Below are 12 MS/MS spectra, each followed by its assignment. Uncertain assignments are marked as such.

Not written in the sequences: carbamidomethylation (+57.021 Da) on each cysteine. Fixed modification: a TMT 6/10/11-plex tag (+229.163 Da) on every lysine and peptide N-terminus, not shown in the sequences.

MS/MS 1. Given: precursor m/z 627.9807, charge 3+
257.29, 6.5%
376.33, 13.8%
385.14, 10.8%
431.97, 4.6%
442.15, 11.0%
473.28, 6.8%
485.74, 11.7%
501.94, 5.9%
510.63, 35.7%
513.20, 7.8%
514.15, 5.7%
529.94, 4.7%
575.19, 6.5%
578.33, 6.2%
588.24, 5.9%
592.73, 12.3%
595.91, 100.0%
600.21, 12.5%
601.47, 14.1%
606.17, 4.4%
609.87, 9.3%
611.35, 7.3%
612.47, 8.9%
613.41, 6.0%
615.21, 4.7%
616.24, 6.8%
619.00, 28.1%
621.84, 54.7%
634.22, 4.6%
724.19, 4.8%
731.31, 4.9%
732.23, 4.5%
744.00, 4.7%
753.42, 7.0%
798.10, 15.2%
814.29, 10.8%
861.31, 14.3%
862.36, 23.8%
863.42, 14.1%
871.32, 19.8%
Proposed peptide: MASNLDCQMSHK with an M+2 precursor
Estimated probability: 99%
Lower-ranked matches: none found
PTMs: only the fixed ones
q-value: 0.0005
Neutral mass: 1880.920 Da (M+2 peak)
Fragment assignments:
510.63 y6 2+
861.31 b6
376.33 y1
600.21 y3
513.20 y2
616.24 b4-NH3
257.29 y2 2+
575.19 b8 2+
731.31 y4
431.97 b2

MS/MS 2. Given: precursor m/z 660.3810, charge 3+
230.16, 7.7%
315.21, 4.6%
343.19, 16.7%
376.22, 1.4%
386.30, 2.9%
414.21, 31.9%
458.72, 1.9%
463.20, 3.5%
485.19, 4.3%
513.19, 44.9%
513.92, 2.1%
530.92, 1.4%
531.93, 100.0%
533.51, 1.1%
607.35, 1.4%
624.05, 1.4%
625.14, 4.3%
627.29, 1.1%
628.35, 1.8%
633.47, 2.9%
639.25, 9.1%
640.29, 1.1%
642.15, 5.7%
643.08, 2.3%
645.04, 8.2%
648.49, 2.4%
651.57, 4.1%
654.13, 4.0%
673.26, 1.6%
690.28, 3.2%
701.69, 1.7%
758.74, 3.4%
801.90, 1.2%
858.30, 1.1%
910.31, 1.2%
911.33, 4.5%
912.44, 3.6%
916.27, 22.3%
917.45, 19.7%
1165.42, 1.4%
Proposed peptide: KLCSDPEGGLSK with an M+1 precursor
Estimated probability: 99%
Lower-ranked matches: none found
PTMs: only the fixed ones
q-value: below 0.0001
Taxon: Mus musculus
Neutral mass: 1978.121 Da (M+1 peak)
Fragment assignments:
531.93 b5 2+
916.27 y7
645.04 b7 2+
654.13 parent-H2O 3+
463.20 y2
758.74 b10 2+
690.28 y5
633.47 y4

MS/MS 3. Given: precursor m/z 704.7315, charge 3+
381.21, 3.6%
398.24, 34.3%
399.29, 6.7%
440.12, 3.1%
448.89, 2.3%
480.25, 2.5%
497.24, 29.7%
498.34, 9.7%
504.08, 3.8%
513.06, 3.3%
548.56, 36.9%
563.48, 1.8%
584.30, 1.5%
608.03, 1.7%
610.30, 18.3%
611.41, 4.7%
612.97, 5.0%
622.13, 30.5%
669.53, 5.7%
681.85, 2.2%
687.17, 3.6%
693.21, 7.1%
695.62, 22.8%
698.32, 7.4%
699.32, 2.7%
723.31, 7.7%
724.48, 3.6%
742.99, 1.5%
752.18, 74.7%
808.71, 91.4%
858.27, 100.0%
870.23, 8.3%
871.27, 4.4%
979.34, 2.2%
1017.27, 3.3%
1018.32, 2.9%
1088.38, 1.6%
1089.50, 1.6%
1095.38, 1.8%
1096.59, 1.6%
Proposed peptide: LQLNPTQAFFLLVNQH
Estimated probability: 99%
Lower-ranked matches: none found
PTMs: only the fixed ones
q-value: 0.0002
Taxon: Mus musculus
Neutral mass: 2111.173 Da
Fragment assignments:
858.27 b13 2+
808.71 b12 2+
752.18 b11 2+
548.56 b8 2+
398.24 y3
622.13 b9 2+
497.24 y4
695.62 b10 2+
610.30 y5
498.34 y4 M+1
870.23 y7
723.31 y6
698.32 b4
399.29 y3 M+1
612.97 b9-H2O 2+
611.41 y5 M+1
871.27 y7 M+1
724.48 y6 M+1
1017.27 y8
699.32 b4 M+1
584.30 b3

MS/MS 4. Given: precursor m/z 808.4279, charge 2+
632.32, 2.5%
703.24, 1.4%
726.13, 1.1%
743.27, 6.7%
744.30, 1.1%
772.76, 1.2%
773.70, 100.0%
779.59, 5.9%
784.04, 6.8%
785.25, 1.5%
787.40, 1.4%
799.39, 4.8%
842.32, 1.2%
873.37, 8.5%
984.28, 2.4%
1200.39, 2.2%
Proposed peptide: SVSEAAVPGEEVGR
Estimated probability: 90%
Lower-ranked matches: none found
PTMs: only the fixed ones
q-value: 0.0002
Taxon: Mus musculus
Neutral mass: 1614.841 Da
Fragment assignments:
873.37 b7
743.27 y7
799.39 parent-H2O 2+
632.32 b4
984.28 y10
1200.39 y12
703.24 b5
744.30 y7 M+1

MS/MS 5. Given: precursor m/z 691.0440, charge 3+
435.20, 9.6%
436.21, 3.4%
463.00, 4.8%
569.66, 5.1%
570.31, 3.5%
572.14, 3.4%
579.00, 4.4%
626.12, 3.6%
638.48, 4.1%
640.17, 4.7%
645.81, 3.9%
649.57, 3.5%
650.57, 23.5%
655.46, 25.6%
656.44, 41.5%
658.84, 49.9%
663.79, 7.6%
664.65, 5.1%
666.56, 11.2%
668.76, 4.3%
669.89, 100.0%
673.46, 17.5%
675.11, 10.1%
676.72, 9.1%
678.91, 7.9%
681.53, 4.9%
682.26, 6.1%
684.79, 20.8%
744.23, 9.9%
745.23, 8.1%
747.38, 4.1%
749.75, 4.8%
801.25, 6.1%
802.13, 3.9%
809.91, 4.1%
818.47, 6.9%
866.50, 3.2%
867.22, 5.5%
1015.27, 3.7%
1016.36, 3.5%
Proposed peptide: GELSQPTLTIQTHPYR with an M+1 precursor
Estimated probability: 65%
Lower-ranked matches: none found
Neutral mass: 2070.110 Da (M+1 peak)
Fragment assignments:
684.79 parent-H2O 3+
673.46 y5
744.23 b5
435.20 y3
663.79 y11 2+
818.47 b13 2+
801.25 y6
802.13 y6 M+1
572.14 y4
436.21 y3 M+1

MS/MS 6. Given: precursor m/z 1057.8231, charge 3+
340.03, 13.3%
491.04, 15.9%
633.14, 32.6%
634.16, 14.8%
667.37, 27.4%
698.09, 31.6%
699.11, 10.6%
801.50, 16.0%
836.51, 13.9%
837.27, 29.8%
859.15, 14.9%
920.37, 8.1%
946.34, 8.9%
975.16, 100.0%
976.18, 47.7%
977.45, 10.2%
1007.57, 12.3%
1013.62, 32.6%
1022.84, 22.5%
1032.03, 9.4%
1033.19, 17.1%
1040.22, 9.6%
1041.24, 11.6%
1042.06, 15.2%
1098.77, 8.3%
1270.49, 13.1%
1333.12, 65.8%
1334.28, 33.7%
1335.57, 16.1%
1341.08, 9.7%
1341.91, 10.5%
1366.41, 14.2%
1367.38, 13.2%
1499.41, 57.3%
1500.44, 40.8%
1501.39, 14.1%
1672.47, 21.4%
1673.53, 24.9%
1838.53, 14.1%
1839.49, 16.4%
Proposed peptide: SAGGMPGGMPGGFPGGGAPPSGGASSGPTIEEVD
Estimated probability: 60%
Lower-ranked matches: none found
Neutral mass: 3170.447 Da
Fragment assignments:
975.16 b9
1499.41 y16
976.18 b9 M+1
1500.44 y16 M+1
633.14 b5
837.27 b18 2+
1673.53 b18 M+1
1672.47 b18
1033.19 y10
1839.49 y21 M+1
801.50 b17 2+
491.04 y4
859.15 y8
634.16 b5 M+1
1838.53 y21
977.45 b21 2+
1341.08 b30 2+
946.34 y9

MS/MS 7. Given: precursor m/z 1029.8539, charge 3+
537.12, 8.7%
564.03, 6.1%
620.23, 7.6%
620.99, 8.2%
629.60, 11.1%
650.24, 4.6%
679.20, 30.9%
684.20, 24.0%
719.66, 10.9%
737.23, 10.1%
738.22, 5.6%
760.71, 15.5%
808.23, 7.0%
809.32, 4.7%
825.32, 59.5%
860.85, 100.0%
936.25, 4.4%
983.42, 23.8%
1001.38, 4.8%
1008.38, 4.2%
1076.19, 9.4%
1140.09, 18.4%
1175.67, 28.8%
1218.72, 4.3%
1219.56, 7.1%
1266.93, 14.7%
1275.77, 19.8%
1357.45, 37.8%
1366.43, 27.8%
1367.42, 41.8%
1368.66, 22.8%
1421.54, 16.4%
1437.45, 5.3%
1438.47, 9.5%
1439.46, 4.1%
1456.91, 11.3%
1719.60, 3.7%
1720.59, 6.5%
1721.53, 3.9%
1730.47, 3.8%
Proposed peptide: HVN(deam)LGFCSLVYEAPFDAQASLYQAR with an M+1 precursor
Estimated probability: 85%
Lower-ranked matches: none found
PTMs: deamidation on N3
Taxon: Mus musculus
Neutral mass: 3086.540 Da (M+1 peak)
Fragment assignments:
860.85 b13 2+
825.32 b12 2+
1357.45 b10 or b22 2+
679.20 b10 2+
1175.67 b19 2+
1366.43 y12
684.20 y12 2+
983.42 b15 2+
1275.77 b21 2+
1140.09 b18 2+
1421.54 b23 2+
760.71 b11 2+
1266.93 b21-NH3 2+ or b21-H2O 2+
1456.91 b24 2+
629.60 b9 2+
719.66 y13 2+
737.23 y6
1076.19 b17 2+
537.12 y4
1219.56 b20 2+
808.23 y7
1720.59 b13
738.22 y6 M+1
1437.45 y13
809.32 y7 M+1
650.24 y5
936.25 y8
1721.53 b13 M+1

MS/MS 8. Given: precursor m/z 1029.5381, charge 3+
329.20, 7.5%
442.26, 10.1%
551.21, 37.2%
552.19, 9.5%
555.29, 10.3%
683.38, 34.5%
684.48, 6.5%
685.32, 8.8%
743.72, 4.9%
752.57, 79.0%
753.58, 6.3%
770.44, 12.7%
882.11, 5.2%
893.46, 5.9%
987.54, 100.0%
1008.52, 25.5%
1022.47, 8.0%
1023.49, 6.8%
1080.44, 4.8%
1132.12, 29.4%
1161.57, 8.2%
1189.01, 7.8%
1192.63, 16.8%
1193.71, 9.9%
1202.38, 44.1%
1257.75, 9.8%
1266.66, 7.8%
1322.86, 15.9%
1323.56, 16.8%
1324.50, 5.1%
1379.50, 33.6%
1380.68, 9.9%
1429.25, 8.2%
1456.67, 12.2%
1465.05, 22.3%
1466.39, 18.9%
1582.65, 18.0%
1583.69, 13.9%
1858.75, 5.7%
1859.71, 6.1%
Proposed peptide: VILQPLEGIMGSDYINANYVDGYRR with an M+1 precursor
Estimated probability: 75%
Lower-ranked matches: VILQPLEGIMGSDYIN(deam)ANYVDGYRR (prob. 15%); VILQPLEGIMGSDYINAN(deam)YVDGYRR (prob. 5%)
A deamidated peptide is hard to tell from a heavier isotope of the unmodified one.
Taxon: Mus musculus
Neutral mass: 3085.592 Da (M+1 peak)
Fragment assignments for the leading candidate:
752.57 y12 2+
1202.38 y21 2+
551.21 y4
683.38 b4
1379.50 y24 2+
1582.65 b13
1323.56 y11-NH3 or b10
1192.63 b9
1322.86 y23 2+
1583.69 b13 M+1
1456.67 b24 2+
555.29 b3
442.26 b2
1193.71 b9 M+1
552.19 y4 M+1
1161.57 b19 2+
329.20 b1
684.48 b4 M+1
1859.71 b15 M+1
893.46 b6
1858.75 b15

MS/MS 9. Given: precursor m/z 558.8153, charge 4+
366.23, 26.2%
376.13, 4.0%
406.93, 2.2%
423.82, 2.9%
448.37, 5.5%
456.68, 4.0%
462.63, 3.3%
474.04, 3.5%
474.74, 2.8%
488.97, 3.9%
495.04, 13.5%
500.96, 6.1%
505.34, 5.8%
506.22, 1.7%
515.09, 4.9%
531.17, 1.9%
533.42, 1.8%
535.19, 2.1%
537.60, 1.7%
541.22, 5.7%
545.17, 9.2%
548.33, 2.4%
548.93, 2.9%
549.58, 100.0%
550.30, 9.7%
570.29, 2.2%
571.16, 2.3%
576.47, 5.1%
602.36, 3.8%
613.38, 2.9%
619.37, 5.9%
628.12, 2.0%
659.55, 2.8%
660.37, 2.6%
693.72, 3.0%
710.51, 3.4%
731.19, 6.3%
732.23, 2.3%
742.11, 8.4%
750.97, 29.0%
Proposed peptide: LLDGPSTDKDPEEK with an M+1 precursor
Estimated probability: 99%
Lower-ranked matches: none found
PTMs: only the fixed ones
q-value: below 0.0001
Taxon: Mus musculus
Neutral mass: 2231.232 Da (M+1 peak)
Fragment assignments:
750.97 b10 2+
366.23 y4 2+
742.11 b10-H2O 2+
505.34 y2
376.13 y1
506.22 y2 M+1

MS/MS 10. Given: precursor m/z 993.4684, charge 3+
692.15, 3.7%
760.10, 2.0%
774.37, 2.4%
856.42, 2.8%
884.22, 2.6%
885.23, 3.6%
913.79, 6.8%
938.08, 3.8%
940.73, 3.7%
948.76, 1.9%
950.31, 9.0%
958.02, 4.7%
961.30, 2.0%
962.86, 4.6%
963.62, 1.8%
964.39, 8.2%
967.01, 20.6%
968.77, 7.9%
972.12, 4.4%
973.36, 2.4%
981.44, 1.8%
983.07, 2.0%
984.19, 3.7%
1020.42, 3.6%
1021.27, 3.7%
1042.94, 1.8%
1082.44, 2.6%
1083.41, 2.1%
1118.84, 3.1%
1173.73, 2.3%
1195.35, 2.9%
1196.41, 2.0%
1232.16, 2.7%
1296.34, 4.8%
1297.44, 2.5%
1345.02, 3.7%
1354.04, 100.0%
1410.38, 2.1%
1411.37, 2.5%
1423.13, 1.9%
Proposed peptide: FSLDYQVITGGHYDVDCYVEDPR with an M+1 precursor
Estimated probability: 95%
Lower-ranked matches: none found
PTMs: only the fixed ones
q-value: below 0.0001
Taxon: Mus musculus
Neutral mass: 2977.383 Da (M+1 peak)
Fragment assignments:
1354.04 b21 2+
962.86 b15 2+
938.08 y7
692.15 b4
1020.42 b16 2+
1195.35 b8
1082.44 b7
774.37 b12 2+
1083.41 b7 M+1
1410.38 b11
760.10 y6-H2O
1196.41 b8 M+1

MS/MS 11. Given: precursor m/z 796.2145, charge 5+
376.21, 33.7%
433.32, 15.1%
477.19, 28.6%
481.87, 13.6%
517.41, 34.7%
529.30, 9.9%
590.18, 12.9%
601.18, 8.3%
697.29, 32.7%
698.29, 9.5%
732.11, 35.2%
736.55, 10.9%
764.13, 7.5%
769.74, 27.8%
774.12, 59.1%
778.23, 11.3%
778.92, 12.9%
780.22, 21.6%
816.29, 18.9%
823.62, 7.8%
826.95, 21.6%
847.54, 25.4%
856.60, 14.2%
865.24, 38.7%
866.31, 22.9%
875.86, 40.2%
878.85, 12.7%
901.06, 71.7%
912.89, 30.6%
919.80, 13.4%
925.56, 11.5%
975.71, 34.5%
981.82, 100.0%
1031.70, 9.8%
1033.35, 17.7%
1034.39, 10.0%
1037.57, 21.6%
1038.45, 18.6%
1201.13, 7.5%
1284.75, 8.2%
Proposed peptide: DLAPAPAPAPAPSLPGNLGDGTLSCRPECSGELTK with an M+2 precursor
Estimated probability: 90%
Lower-ranked matches: none found
PTMs: only the fixed ones
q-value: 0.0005
Taxon: Mus musculus
Neutral mass: 3976.036 Da (M+2 peak)
Fragment assignments:
981.82 y26 3+
865.24 b7
517.41 b9 2+
376.21 y1
697.29 b5
477.19 y2
866.31 b7 M+1
1037.57 y28 3+
1033.35 b9
433.32 b7 2+
481.87 b8 2+
590.18 y3
925.56 y24 3+
1034.39 b9 M+1
529.30 b3
698.29 b5 M+1
601.18 b11 2+

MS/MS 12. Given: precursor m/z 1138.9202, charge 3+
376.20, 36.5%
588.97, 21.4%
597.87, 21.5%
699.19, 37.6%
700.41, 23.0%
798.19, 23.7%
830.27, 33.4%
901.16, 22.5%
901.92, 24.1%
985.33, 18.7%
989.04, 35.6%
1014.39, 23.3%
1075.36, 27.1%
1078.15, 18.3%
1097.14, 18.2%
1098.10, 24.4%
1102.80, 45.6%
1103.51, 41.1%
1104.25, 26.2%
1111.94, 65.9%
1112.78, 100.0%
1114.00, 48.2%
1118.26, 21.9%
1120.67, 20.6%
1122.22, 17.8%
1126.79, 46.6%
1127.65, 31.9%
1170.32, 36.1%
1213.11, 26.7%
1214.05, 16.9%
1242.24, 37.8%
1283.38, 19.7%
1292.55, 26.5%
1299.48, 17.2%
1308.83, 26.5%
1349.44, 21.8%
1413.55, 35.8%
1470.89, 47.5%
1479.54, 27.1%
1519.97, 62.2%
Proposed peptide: NLLEVSEVEQELACQN(deam)DHSSALQNVK with an M+1 precursor
Estimated probability: 40%
Lower-ranked matches: NLLEVSEVEQELACQNDHSSALQNVK with an M+2 precursor (prob. 20%); NLLEVSEVEQELACQ(deam)NDHSSALQNVK with an M+1 precursor (prob. 15%); NLLEVSEVEQ(deam)ELACQNDHSSALQNVK with an M+1 precursor (prob. 10%)
A deamidated peptide is hard to tell from a heavier isotope of the unmodified one.
Taxon: Mus musculus
Neutral mass: 3413.739 Da (M+1 peak)
Fragment assignments for the leading candidate:
1519.97 b25 2+
699.19 b4
376.20 y1
1170.32 b18 2+
1413.55 b23 2+ or y23-H2O 2+
830.27 y5
1479.54 y24 2+
1075.36 y8
1308.83 y21 2+
1292.55 b21 2+
901.92 y14 2+
798.19 b5
1014.39 b7
588.97 y3
1283.38 b21-H2O 2+
1299.48 y21-H2O 2+

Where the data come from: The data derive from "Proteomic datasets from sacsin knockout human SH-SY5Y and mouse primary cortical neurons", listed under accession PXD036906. The biological source of the sample is Mus musculus. The digestion used trypsin. Fragmentation by CID. Fragments were measured at unit resolution, so match them within 0.5 m/z.